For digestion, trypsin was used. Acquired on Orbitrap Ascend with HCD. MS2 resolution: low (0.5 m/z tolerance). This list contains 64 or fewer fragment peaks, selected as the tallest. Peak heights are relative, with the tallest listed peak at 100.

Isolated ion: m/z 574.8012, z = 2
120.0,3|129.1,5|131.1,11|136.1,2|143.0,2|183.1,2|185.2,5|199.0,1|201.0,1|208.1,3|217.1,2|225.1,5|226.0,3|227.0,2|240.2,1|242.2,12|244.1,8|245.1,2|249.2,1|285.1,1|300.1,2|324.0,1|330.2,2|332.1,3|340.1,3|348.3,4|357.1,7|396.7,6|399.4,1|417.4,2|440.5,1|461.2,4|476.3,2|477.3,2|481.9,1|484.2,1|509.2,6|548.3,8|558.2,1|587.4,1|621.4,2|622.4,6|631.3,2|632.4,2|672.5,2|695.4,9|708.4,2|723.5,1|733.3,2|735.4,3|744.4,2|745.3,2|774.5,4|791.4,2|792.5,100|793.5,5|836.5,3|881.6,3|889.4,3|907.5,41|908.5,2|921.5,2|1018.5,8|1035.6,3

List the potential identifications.
LQDPFSLYR[Label:13C(6)15N(4)] - 99%

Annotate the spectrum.
y1: 185.2
y2: 348.3
y3: 461.2
y4: 548.3
y5: 695.4
y6: 792.5
y6++: 396.7
y7: 907.5
y8: 1035.6
b2: 242.2
b3: 357.1
y2-H2O: 330.2
y6-H2O: 774.5
y7-H2O: 889.4
y8-NH3: 1018.5
b2-NH3: 225.1
b3-NH3: 340.1
immonium F: 120.0
y6 isotope: 793.5
y7 isotope: 908.5

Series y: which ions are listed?
y1, y2, y3, y4, y5, y6, y7 and y8.

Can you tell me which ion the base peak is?
For m/z 792.5, the assignment is y6: the last 6 residues (PFSLYR), charge 1+.

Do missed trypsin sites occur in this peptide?
Zero missed sites.